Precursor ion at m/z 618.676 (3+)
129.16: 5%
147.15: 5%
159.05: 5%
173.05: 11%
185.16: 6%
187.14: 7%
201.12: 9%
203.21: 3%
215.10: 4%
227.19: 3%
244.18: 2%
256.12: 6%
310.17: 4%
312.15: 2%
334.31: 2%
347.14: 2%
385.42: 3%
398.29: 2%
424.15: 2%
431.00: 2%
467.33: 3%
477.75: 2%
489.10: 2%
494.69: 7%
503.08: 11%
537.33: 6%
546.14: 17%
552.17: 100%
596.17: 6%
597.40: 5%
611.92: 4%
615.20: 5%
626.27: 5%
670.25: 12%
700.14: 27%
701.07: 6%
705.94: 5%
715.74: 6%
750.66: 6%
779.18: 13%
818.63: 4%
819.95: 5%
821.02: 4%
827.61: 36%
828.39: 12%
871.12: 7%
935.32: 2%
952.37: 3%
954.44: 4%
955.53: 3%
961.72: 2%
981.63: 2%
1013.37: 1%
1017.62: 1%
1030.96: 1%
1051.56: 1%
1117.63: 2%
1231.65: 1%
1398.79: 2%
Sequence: LSPGTPALYSEAAAHLKK, secure, 99%
Modifications: none
Calculated monoisotopic mass: 1853.0047 Da
Intensity explained: 58%
Bonds covered: 8 of 17
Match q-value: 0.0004
Protein: Erythrocyte membrane protein band 4.1 like 4b (Epb41l4b, A2ALK6)
Location: 541-558
Observed mass: 1853.006 Da
Peak assignments: y1 147.15, a2 173.05, b2 201.12, y9 2+ 477.75, y16-H2O 3+ 546.14, y16 3+ 552.17, y13 2+ 700.14, y14 2+ 750.66, y15 2+ 779.18, y16-H2O 2+ 818.63, y16 2+ 827.61, y17 2+ 871.12, y9 954.44, y10 1117.63, y13 1398.79

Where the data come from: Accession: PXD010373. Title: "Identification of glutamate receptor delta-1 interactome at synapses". Source species: Mus musculus. The sample: strain: Swiss; material: brain synaptic membrane fraction; time: postnatal day 15; extract: immunoprecipitation, on-bead tryptic digest. Enzyme used for proteolysis: trypsin. Acquired on Orbitrap Fusion Lumos with HCD. MS2 resolution: low (0.5 m/z tolerance).